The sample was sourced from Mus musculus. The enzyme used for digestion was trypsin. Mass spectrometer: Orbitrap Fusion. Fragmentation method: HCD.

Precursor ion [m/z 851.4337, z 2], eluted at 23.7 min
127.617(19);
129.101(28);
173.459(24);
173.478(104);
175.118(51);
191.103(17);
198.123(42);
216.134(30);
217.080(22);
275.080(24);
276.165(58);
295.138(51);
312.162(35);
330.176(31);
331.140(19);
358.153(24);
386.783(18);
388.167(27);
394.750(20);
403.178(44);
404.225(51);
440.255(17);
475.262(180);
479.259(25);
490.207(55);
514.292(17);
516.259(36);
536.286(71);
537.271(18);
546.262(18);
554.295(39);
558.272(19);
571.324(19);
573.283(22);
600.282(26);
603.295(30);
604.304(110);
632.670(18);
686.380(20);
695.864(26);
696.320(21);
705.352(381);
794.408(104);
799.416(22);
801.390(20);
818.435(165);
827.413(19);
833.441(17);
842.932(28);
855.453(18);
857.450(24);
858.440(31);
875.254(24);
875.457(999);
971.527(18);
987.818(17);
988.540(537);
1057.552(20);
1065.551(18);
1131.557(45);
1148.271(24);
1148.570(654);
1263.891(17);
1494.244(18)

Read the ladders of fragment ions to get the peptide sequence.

The neutral mass calculated from the precursor m/z 851.4337 and charge 2+ is 1700.853 Da.

y-ion ladder, read starting at the C-terminus, from H2O plus a proton (19.018):
y1 175.118: +156.100 = R
y2 276.165: +101.047 = T
y3 404.225: +128.060 = Q
y4 475.262: +71.037 = A
y5 604.304: +129.042 = E
y6 705.352: +101.048 = T
y7 818.435: +113.083 = L/I
y8 875.457: +57.022 = G
y9 988.540: +113.083 = L/I
y10 1148.570: +160.030 = C(+57.02)
The last y ion falls 553.29 short of MH+, which corresponds to an unread stretch

The b series is read from the N-terminus and starts from a proton (1.007):
b 554.295: +553.288 = an unread stretch
b 827.413: +273.118 = a gap (could be C(+57.02) + L/I, or S + W, in either order)

From these steps alone: <gap 553.288>C[Carbamidomethyl]LGLTEAQTR. L stands for leucine or isoleucine, which have the same mass.

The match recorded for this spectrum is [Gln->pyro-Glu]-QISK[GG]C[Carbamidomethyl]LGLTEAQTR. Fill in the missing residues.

[Gln->pyro-Glu]-QISK[GG] weighs 553.286, for the gap of 553.288.
The peptide's calculated mass is 1700.852 Da.

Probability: 99%
Peak labels:
175.12,y1
276.17,y2
330.18,int SK[GG]
331.14,int C[Carbamidomethyl]LG
403.18,int K[GG]C[Carbamidomethyl]
404.23,y3
475.26,y4
490.21,int SK[GG]C[Carbamidomethyl]
516.26,int K[GG]C[Carbamidomethyl]L
536.29,b4-18
537.27,b4-17
554.30,b4
573.28,int K[GG]C[Carbamidomethyl]LG
603.30,int ISK[GG]C[Carbamidomethyl]
604.30,y5
695.86,y11^2+
705.35,y6
799.42,a6
818.44,y7
827.41,b6
857.45,y8-18
875.46,y8
988.54,y9
1148.57,y10